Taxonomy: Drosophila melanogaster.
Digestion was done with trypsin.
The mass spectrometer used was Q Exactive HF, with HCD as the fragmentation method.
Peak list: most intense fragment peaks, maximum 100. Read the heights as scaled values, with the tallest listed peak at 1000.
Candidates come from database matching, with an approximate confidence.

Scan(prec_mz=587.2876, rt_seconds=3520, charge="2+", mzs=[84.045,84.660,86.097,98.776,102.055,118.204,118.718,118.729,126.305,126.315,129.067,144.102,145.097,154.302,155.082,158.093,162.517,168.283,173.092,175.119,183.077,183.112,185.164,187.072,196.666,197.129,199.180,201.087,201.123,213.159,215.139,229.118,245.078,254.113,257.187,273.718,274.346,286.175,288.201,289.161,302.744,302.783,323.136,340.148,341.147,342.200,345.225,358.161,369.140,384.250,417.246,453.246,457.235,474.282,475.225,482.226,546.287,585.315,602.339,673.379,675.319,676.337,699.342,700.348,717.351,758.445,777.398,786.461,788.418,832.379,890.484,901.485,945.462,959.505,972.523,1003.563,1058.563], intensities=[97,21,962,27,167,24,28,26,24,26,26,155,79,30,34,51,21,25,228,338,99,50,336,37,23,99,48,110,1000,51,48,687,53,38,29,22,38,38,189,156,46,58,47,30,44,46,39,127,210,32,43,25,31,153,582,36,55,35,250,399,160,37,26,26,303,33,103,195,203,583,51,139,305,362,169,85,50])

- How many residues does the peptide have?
  A total of 11 residues.

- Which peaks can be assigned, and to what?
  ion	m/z
y1 +R	175.119
y3 +GG	289.161
y5 +GE	475.225
y7 +Q[+0.9840]I	717.351
y8 +D	832.379
y9 +L	945.462
y10 +L	1058.563
b2 +DL	229.118
b3 +L	342.200
b4 +D	457.235
b6 +Q[+0.9840]I	699.342
y1-NH3	158.093
a2	201.123
int GE	187.072
int DQ[+0.9840]	245.078
int LDQ[+0.9840]	358.161
immonium E-H2O	84.045
immonium L/I	86.097
immonium E	102.055

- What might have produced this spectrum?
    DLLDQ[+0.9840]IGEGGR: 0.98

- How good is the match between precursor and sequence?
  Calculated m/z: 587.2909; error: -5.7 ppm.

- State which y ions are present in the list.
  y1, y3, y5, y7, y8, y9 and y10.

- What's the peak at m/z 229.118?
  At m/z 229.118 the ion is b2, which denotes the first 2 residues (DL), charge 1+.